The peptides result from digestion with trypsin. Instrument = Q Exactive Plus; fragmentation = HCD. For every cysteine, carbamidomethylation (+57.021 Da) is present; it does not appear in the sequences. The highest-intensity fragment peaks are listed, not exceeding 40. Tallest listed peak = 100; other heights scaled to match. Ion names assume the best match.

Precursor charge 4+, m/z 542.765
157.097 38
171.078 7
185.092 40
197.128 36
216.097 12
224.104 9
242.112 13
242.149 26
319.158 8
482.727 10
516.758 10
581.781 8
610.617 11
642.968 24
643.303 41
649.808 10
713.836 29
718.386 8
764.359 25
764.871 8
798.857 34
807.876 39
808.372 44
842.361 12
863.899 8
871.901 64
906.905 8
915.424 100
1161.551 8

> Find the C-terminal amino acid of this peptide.
K = lysine.

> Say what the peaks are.
157.097 is PS-CO internal, 185.092 is PS internal, 197.128 is VP internal, 216.097 is SGA internal, 224.104 is PSG-H2O internal, 242.112 is PSG internal, 242.149 is b3, 319.158 is y3, 516.758 is y9++, 610.617 is y18+++, 642.968 is y19+++, 643.303 is y19+++ 13C, 649.808 is y11++, 713.836 is y13++, 718.386 is y6, 764.359 is y14++, 807.876 is y15++, 808.372 is y15++ 13C, 871.901 is y17++, 906.905 is y18-NH3++, 915.424 is y18++, 1161.551 is y10

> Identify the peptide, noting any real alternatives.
{"AAVPSGASTGAHEANEKRDGDK": "99%"}

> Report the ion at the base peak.
m/z 915.424 = y18++; the last 18 residues (SGASTGAHEANEKRDGDK), charge 2+.

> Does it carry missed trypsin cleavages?
2 skipped, after K17 and R18.

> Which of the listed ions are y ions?
y3, y6, y9, y10, y11, y13, y14, y15, y17, y18 and y19.

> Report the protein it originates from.
Enolase (eno, B8GW68), residues 35 to 56.